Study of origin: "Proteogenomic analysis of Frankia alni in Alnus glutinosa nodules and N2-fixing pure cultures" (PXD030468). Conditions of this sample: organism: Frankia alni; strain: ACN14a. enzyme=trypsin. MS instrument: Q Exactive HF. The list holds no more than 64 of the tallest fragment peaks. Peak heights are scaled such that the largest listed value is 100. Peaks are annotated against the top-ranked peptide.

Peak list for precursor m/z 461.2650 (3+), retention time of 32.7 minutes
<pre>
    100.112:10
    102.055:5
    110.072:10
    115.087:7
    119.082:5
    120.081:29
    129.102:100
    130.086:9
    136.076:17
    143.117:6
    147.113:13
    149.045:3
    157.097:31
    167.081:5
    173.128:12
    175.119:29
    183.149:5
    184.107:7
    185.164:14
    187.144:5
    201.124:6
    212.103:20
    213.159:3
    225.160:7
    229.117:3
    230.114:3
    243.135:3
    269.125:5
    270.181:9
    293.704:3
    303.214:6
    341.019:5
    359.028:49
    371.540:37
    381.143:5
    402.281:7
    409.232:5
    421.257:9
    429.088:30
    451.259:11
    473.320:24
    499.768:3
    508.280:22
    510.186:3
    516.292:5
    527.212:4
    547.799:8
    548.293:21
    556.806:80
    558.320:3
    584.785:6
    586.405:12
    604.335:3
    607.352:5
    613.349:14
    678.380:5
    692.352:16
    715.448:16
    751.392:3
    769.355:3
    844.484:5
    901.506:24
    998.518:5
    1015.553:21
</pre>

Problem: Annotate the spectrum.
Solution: 129.102 -> a2 | 556.806 -> y10^2 | 371.540 -> y10^3 | 157.097 -> b2 | 175.119 -> y1 | 473.320 -> y4 | 901.506 -> y8 | 508.280 -> y9^2 | 548.293 -> y10-17^2 | 1015.553 -> y9 | 212.103 -> internal PN | 715.448 -> y6 | 185.164 -> internal VL-28 | 613.349 -> y11^2 | 586.405 -> y5 | 451.259 -> y8^2 | 270.181 -> b3 | 547.799 -> y10-18^2 | 184.107 -> internal PN-28 | 402.281 -> y3 | 303.214 -> y2 | 409.232 -> y11^3 | 102.055 -> Imm-E | 998.518 -> y9-17 | 269.125 -> internal PNG | 844.484 -> y7 | 527.212 -> internal PNGEE | 293.704 -> y5^2 | 499.768 -> y9-17^2 | 213.159 -> internal VL | 604.335 -> b12^2 | 243.135 -> internal EI

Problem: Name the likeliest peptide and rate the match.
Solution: GVLPNGEEIAVKR, 99%